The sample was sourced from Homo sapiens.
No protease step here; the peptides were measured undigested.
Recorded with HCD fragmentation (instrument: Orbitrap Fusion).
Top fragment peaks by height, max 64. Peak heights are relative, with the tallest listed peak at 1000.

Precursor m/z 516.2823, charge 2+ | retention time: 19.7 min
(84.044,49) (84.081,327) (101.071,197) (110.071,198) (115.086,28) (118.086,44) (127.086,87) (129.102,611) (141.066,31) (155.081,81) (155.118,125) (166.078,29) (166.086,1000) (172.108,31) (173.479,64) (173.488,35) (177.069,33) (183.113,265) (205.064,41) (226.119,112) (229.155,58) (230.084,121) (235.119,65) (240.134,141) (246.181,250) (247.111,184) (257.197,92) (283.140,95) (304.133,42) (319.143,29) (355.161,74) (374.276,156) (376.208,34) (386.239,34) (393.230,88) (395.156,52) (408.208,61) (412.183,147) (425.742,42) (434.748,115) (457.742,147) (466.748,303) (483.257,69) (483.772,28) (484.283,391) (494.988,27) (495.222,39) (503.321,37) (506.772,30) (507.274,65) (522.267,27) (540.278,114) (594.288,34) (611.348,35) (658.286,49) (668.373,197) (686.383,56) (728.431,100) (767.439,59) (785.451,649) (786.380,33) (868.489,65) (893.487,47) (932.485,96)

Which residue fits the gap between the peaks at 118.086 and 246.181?
Here the gap is 128.095, a match for lysine (K) with its residue mass of 128.095.

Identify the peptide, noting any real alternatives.
1. VM[Oxidation]GPQEKKV - 0.99

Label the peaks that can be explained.
y1 = 118.09; y2 = 246.18; y3 = 374.28; y4 = 503.32; y6 = 728.43; y7 = 785.45; y7++ = 393.23; y8 = 932.49; y8++ = 466.75; b2 = 247.11; b3 = 304.13; b6 = 658.29; b7 = 786.38; b8++ = 457.74; y2-NH3 = 229.16; y7-H2O = 767.44; y8-CH4SO = 868.49; y8-CH4SO++ = 434.75; b2-CH4SO = 183.11; b3-CH4SO = 240.13; b6-CH4SO = 594.29; precursor-CH4SO++ = 484.28; precursor-H2O++ = 507.27; int GPQ = 283.14; int PQE = 355.16; int EKK = 386.24; int GPQE = 412.18; int PQEK = 483.26; int PQEKK = 611.35; imm E-H2O = 84.04; imm K-NH3 = 84.08; imm Q = 101.07

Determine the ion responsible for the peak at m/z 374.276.
m/z 374.276 represents y3, namely the last 3 residues (KKV), charge 1+.

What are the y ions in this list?
y1, y2, y3, y4, y6, y7 and y8.

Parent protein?
Dipeptidyl peptidase 1 (CTSC, P53634), residues 56 to 64.